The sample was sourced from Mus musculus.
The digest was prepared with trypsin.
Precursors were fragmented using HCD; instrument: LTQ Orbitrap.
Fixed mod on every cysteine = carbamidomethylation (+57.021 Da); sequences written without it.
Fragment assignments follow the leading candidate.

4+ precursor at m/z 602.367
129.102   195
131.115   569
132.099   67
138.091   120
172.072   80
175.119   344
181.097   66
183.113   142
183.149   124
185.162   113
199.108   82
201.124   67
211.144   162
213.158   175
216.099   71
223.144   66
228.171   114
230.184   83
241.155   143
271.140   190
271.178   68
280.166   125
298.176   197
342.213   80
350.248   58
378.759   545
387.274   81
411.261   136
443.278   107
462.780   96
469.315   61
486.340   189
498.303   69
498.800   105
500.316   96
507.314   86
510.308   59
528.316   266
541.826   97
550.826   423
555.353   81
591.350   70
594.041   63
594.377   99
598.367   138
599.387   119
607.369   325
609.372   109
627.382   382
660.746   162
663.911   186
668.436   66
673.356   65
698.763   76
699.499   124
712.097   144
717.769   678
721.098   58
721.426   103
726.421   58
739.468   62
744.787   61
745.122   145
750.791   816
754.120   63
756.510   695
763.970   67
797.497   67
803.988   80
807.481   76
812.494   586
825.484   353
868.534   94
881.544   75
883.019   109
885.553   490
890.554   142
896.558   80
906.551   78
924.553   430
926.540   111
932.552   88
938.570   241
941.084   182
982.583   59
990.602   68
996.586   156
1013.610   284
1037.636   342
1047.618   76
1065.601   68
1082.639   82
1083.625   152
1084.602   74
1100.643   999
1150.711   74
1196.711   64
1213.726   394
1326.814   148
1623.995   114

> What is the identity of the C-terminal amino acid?
R, arginine.

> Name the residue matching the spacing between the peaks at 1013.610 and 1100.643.
Taking the difference yields 87.033, in agreement with serine (S), residue mass 87.032.

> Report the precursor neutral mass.
Take the m/z, subtract 1.00728, multiply what remains by 4, and you get 2405.439 Da.

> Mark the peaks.
y(1) (175.119), y(3) (387.274), y(4) (486.340), y(6)++ (350.248), y(7) (756.510), y(7)++ (378.759), y(8) (885.553), y(8)++ (443.278), y(9) (1013.610), y(9)++ (507.314), y(10) (1100.643), y(10)++ (550.826), y(11) (1213.726), y(11)++ (607.369), y(12) (1326.814), y(12)++ (663.911), y(14)++ (763.970), y(15) (1623.995), y(15)++ (812.494), y(16)++ (890.554), y(16)+++ (594.041), y(17)++ (941.084), y(18)+++ (660.746), y(19)+++ (698.763), y(20)+++ (717.769), y(21)+++ (750.791), b(21)+++ (744.787), y(2)-NH3 (271.178), y(4)-NH3 (469.315), y(8)-NH3 (868.534), y(9)-NH3 (996.586), y(9)-H2O++ (498.303), y(9)-NH3++ (498.800), y(10)-H2O (1082.639), y(10)-NH3 (1083.625), y(10)-H2O++ (541.826), y(11)-NH3 (1196.711), y(11)-H2O++ (598.367), y(15)-NH3++ (803.988), y(16)-H2O++ (881.544), a(1) (129.102), a(2) (228.171), internal GN (172.072), internal PT-H2O (181.097), internal VT-H2O (183.113), internal PT (199.108), internal VT (201.124), internal SQ (216.099), internal VGN (271.140), internal PTV-H2O (280.166), internal PTV (298.176), internal PTVI (411.261), y(16)+++ iso1 (594.377), b(21)+++ iso1 (745.122)

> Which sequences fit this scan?
[Dimethyl]-QVGNVTK[Dimethyl]PTVIISQEGGK[Dimethyl]VVIR (confidence 90%)

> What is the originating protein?
Fatty acid-binding protein, brain (Fabp7, P51880), residues 32 to 53.